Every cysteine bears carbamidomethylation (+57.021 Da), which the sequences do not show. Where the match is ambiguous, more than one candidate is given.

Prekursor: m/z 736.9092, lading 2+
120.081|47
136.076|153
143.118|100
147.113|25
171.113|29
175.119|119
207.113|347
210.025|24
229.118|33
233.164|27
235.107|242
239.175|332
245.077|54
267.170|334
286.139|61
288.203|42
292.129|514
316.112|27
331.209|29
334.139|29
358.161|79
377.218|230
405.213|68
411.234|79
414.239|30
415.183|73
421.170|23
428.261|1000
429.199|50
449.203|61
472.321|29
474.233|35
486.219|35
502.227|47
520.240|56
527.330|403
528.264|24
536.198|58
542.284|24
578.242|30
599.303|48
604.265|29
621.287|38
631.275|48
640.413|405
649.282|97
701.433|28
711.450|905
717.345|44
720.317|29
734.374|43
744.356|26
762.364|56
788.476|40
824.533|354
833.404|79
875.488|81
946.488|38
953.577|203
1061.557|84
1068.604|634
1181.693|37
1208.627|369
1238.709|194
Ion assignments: imm(Y) (136.076), internal GI-CO (143.118), internal GI (171.113), y1 (175.119), a2 (207.113), internal ID (229.118), b2 (235.107), internal DE (245.077), internal GID (286.139), b3 (292.129), y3 (331.209), internal IDE (358.161), a4 (377.218), b4 (405.213), y4-NH3 (411.234), internal GIDE (415.183), y4 (428.261), internal DEIA (429.199), internal YGID (449.203), b5-H2O (502.227), b5 (520.240), y5 (527.330), a6 (621.287), b6-H2O (631.275), y6 (640.413), b6 (649.282), y7 (711.450), a7 (734.374), b7-H2O (744.356), b7 (762.364), y8 (824.533), b8 (833.404), b9 (946.488), y9 (953.577), y10 (1068.604), y11 (1181.693), y12 (1238.709)
Best candidate: AYGIDEIALVPGVR - 99%
Modifications: none; Molecular formula: C67H109N17O20; Calculated monoisotopic mass: 1471.8035 Da; Error: +0.2 ppm; Intensity explained: 78%; Taxon: Synechocystis sp.

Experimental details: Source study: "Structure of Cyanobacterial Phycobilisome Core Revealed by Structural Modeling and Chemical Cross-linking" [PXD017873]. The sample under study is from Synechocystis sp. PCC 6803 substr. GT-S. The study aims to model the structure of the cyanobacterial phycobilisome core and its coupling to the photosystems. Isolated phycobilisome core preparations were cross-linked with an isotope-coded cross-linker, and the cross-links were identified by mass spectrometry. The cross-link restraints were combined with homology modeling. Sample details: treatment: BS3 chemical cross-linking. The protein sample was treated with trypsin for digestion. Instrument for these spectra: Q Exactive HF.